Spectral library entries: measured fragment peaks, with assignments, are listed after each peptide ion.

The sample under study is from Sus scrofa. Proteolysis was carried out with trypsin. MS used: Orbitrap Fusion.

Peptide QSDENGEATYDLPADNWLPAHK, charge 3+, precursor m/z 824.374
169.097 5
173.459 18
173.496 100
173.507 18
185.165 9
216.099 5 b2
279.097 5
284.123 6 internal-PAD
284.169 5 y2
380.143 7 internal-TYD
398.169 5 internal-PADN
451.181 5 internal-ATYD
452.263 42 y4
457.680 5
481.100 5
553.272 4
565.345 11 y5
566.278 5 y10-NH3 2+
574.797 34 y10 2+
614.205 9 b6-NH3
631.331 9 y11 2+
631.841 8
669.293 5
672.937 7
674.971 8
675.634 11
743.248 9 b7-NH3
747.686 6
753.349 17
754.013 19
760.272 5 b7
770.911 11
771.401 27
783.713 8
789.721 22
797.386 5
800.390 11
814.289 5 b8-NH3
815.872 5
865.461 7 y7
896.387 6
896.895 8
914.352 7 b9-H2O
930.463 7
959.434 5
973.953 5
980.482 10 y8
1002.488 7
1006.463 8 y18 2+
1009.950 6
1045.469 11
1051.530 10 y9
1081.001 6
1121.476 9
1122.509 7
1129.515 20
1140.549 7
1148.583 71 y10
1192.439 17 b11-H2O
1210.448 10 b11
1262.667 5
1305.551 10
1306.532 9 b12-NH3
1376.712 6 y12
Certainty: near certain

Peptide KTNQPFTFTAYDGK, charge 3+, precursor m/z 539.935
136.075 7 immonium Y
147.112 11 y1
171.111 13
173.468 12
175.118 10
186.123 8 y2-H2O
201.122 20
204.133 34 y2
217.132 16
221.127 17 internal-FT-CO
229.117 11
233.163 8
239.174 7
249.122 8 internal-FT
284.195 19
319.160 23 y3
328.164 8 internal-PFT-H2O
344.692 8
346.175 8 internal-PFT
361.181 6
400.701 6 b7-NH3 2+
403.269 10
409.213 12 b7 2+
410.204 7
426.258 10
437.213 6
438.198 10
448.213 21
455.224 34 b4-NH3
459.744 12
472.250 58 b4
482.223 39 y4
528.267 8
531.276 8
533.924 8
535.246 30 y5-H2O
553.261 57 y5
569.303 20 b5
574.292 6
592.327 6
623.314 16
632.266 8
649.289 83
654.308 87 y6
695.330 7
699.341 7 b6-NH3
716.375 26 b6
722.380 8
738.424 19
779.401 48
783.373 11 y7-H2O
796.357 100
799.409 26 b7-H2O
801.378 49 y7
817.419 29 b7
820.427 6
851.500 22
884.414 14 y8-H2O
892.486 17
902.423 48 y8
909.441 20
964.489 8 b8
966.463 80
1128.539 7 y10-H2O
Certainty: near certain